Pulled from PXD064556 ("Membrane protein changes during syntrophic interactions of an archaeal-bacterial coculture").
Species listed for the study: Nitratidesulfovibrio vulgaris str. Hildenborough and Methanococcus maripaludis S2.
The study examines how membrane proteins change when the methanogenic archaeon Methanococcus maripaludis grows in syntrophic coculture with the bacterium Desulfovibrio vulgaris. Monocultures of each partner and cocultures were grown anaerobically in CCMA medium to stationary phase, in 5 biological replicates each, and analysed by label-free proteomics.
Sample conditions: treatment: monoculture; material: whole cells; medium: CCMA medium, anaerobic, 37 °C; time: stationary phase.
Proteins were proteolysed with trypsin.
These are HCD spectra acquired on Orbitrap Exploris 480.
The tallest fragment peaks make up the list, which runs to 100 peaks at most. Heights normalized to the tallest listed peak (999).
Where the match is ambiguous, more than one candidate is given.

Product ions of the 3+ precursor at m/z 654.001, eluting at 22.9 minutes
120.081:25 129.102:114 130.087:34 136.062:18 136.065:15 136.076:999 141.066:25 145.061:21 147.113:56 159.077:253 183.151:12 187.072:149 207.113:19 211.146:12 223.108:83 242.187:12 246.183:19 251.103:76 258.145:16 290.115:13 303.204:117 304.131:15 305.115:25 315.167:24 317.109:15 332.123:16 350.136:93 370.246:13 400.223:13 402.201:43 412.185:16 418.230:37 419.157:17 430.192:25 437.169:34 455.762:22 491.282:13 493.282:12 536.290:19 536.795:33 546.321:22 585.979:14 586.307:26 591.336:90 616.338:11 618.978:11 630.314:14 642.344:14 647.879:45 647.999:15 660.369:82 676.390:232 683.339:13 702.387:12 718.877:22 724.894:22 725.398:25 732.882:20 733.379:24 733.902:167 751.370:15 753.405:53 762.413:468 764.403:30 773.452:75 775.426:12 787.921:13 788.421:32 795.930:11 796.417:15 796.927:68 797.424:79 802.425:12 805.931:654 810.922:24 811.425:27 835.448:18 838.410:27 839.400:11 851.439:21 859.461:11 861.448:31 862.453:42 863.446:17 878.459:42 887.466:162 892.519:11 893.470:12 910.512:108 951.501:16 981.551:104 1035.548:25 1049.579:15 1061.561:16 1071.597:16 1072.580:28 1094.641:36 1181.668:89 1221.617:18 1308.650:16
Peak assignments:
129.102 → y1-H2O
130.087 → y1-NH3
136.076 → Y immonium
145.061 → SG internal
147.113 → y1
159.077 → a2
187.072 → b2
223.108 → YS-CO internal
246.183 → y2
251.103 → YS internal
258.145 → GIS internal
303.204 → y3
317.109 → SGN[Deamidated]G internal
332.123 → b3-H2O
350.136 → b3
400.223 → y4-H2O
418.230 → y4
419.157 → b4-H2O
437.169 → b4
455.762 → y8^2
491.282 → y9^2
546.321 → y5
591.336 → y11^2
647.879 → y12^2
647.999 → precursor-H2O^3
660.369 → y6
676.390 → y13^2
724.894 → y14-H2O^2
725.398 → y14-H2O^2+i
733.902 → y14^2
753.405 → y15-H2O^2
762.413 → y15^2
773.452 → y7
796.927 → y16-H2O^2
797.424 → y16-NH3^2
805.931 → y16^2
878.459 → y17-H2O^2
887.466 → y17^2
910.512 → y8
981.551 → y9
1094.641 → y10
1181.668 → y11
Proposed peptide: DAYSGN[Deamidated]GISLAHINKDGVK - 99%
Elemental formula: C84H134N24O30
Explained intensity: 81%
Protein: Proteasome subunit beta (psmB, Q6LZD4)
Organism: Methanococcus maripaludis
Observed mass: 1958.981 Da
Stretches of unproven order: D1-A2